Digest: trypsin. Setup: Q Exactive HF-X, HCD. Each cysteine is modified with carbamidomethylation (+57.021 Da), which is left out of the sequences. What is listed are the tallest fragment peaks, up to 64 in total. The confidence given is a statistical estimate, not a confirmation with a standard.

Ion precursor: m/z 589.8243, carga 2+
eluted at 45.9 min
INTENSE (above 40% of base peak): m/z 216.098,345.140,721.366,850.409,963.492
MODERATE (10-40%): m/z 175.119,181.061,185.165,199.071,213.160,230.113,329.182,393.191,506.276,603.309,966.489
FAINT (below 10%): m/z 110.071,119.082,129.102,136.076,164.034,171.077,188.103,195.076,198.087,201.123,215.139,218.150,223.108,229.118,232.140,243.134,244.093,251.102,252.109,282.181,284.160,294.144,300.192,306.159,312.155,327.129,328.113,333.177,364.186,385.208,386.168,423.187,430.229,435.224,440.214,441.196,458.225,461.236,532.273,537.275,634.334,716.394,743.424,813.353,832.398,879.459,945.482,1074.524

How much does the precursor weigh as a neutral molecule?
The calculation (m/z − 1.00728) × 2 returns 1177.634 Da.

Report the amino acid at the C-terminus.
Lysine, written K.

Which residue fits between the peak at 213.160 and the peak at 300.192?
Taking the difference yields 87.032, in agreement with serine (S), residue mass 87.032.

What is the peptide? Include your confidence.
LVSYIAAQDAK - 0.99

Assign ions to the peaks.
185.165: a2
966.489: y9
603.309: y6
213.160: b2
716.394: y7
532.273: y5
879.459: y8
201.123: y2-17
129.102: y1-18
461.236: y4
333.177: y3
218.150: y2
300.192: b3
282.181: b3-18
136.076: immonium Y

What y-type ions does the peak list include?
y2, y3, y4, y5, y6, y7, y8 and y9.

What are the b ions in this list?
b2 and b3.

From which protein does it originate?
Glyceraldehyde-3-phosphate dehydrogenase (GPD, O13507), residues 327 to 337 (shared; other genes: 1).

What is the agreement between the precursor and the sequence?
theoretical_mz=589.8244; error=-0.2 ppm.